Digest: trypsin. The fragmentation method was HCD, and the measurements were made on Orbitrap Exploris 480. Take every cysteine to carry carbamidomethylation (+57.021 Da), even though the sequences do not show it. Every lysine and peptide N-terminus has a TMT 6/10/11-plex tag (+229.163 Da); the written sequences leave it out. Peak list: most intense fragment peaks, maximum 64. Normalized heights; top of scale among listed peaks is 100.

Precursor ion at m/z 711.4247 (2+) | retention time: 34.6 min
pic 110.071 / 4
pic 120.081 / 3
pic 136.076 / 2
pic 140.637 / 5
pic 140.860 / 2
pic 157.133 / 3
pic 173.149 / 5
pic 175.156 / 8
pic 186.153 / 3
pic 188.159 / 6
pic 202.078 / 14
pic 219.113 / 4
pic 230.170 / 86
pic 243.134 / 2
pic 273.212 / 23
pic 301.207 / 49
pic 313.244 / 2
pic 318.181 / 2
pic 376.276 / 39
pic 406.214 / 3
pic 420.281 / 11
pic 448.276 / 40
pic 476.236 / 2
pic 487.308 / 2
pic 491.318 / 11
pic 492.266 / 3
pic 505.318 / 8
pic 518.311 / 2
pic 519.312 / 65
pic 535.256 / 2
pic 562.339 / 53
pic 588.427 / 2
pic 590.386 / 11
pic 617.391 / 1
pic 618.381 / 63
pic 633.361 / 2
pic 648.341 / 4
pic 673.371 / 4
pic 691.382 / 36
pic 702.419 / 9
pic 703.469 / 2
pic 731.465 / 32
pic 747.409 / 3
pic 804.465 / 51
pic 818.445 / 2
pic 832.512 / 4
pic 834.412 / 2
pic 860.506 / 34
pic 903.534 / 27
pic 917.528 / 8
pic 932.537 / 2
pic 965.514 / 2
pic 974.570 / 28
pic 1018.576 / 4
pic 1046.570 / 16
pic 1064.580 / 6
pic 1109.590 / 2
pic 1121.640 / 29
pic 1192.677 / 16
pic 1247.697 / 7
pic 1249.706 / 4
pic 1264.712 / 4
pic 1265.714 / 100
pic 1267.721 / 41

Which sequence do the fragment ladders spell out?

The precursor's neutral mass is 1420.835 Da, given m/z 711.4247 and charge 2+.

y series from the C-terminal end, starting value H2O + H+ (19.018):
y1 376.276: +357.258 = K(+229.16)
y2 505.318: +129.042 = E
y3 562.339: +57.021 = G
y4 691.382: +129.043 = E
y5 804.465: +113.083 = L/I
y6 903.534: +99.069 = V
y7 974.570: +71.036 = A
y8 1121.640: +147.070 = F
The whole peptide (MH+) lies 300.20 above the last y ion, matching A with the terminal +229.16

b series, read from the N-terminus, beginning at a proton (1.007):
b1 301.207: +300.200 = A with the terminal +229.16
b2 448.276: +147.069 = F
b3 519.312: +71.036 = A
b4 618.381: +99.069 = V
b5 731.465: +113.084 = L/I
b6 860.506: +129.041 = E
b7 917.528: +57.022 = G
b8 1046.570: +129.042 = E
(MH+ - H2O) less the final b ion: 357.26 = K(+229.16)

Matched peptide: AFAVLEGEK. Calculated mass: 1420.833 Da. Caveat: nothing in these steps tells L from I.

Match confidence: 99%
Fragment matches: 120.081 [immonium F], 219.113 [internal FA], 230.170 [whole tag], 243.134 [internal LE], 273.212 [a1], 301.207 [b1], 318.181 [internal FAV], 376.276 [y1], 420.281 [a2], 448.276 [b2], 487.308 [y2-H2O], 491.318 [a3], 505.318 [y2], 519.312 [b3], 562.339 [y3], 590.386 [a4], 618.381 [b4], 673.371 [y4-H2O], 691.382 [y4], 702.419 [p-H2O²⁺], 703.469 [a5], 731.465 [b5], 804.465 [y5], 832.512 [a6], 860.506 [b6], 903.534 [y6], 917.528 [b7], 974.570 [y7], 1018.576 [a8], 1046.570 [b8], 1121.640 [y8]